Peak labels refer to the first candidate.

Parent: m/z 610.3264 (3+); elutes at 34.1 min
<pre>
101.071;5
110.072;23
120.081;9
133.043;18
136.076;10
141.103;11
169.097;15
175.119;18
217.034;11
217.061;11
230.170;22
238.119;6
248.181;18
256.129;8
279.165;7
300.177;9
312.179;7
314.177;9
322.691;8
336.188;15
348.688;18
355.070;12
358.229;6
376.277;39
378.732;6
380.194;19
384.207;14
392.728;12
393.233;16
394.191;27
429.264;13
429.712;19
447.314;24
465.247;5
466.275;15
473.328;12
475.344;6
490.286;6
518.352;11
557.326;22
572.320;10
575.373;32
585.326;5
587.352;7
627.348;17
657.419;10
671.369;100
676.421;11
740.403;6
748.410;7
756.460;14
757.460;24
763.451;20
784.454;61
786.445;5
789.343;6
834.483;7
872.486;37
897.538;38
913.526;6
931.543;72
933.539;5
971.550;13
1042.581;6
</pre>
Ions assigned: 175.119 y1+ +R; 587.352 y5+; 757.460 y7+ +GL; 872.486 y8+ +N(deam); 971.550 y9+ +V; 1042.581 y10+ +A; 393.233 b1+ +(tmt)-Y; 490.286 b2+ +P; 627.348 b3+ +H; 314.177 b3++; 394.191 b4++ +C(cam); 429.712 b5++ +A; 110.072 imm. H; 133.043 imm. C(cam); 136.076 imm. Y; 230.170 whole tag
Peptide matches:
- (tmt)-YPHC(cam)AVN(deam)GLLVAER (confidence 99%)
Modifications: a TMT 6/10/11-plex tag on the N-terminus, carbamidomethylation on C4 and deamidation on N7
Formula: C78[13C]4H130N21[15N]O23S
Monoisotopic mass: 1827.9504 Da
Error: +3.8 ppm
Matched intensity: 26%
Backbone bonds with an ion: 9 of 13
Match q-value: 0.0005
Taxon: Rattus norvegicus
Neutral mass: 1827.957 Da
Order taken from the database: G8-L9, L10-E13

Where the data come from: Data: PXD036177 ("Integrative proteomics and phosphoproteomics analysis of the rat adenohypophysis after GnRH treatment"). The sample is from Rattus norvegicus. The sample: material: adenohypophysis; multiplexed conditions: negative control and GnRH (gonadorelin) treated. The peptides come from proteins digested with trypsin. Spectra were recorded on Q Exactive HF using HCD fragmentation.